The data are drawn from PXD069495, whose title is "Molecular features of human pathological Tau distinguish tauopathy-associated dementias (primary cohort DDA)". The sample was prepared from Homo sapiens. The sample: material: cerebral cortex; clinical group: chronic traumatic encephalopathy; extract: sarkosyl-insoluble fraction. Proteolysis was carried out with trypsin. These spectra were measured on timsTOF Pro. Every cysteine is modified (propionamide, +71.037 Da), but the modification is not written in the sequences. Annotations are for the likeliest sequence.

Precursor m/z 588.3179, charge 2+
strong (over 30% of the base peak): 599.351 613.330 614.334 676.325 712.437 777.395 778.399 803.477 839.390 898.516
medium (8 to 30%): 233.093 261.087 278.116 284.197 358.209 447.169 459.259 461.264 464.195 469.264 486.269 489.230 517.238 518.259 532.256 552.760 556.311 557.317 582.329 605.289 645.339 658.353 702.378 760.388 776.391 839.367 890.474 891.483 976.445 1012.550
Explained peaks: 261.087 (b2-17); 278.116 (b2); 358.209 (y3); 447.169 (b3-17); 464.195 (b3); 486.269 (y4); 582.329 (y5-17); 599.351 (y5); 712.437 (y6); 898.516 (y7); 1012.550 (y8)
ID: YNWLLQNPK
Match confidence: firm
Lower-ranked matches: -
Mass error: +6.6 ppm; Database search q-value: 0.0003; Protein: Auxilin (DNAJC6, O75061); Position in protein: 149-157; Measured neutral mass: 1174.621 Da; Stretches of unproven order: N7-K9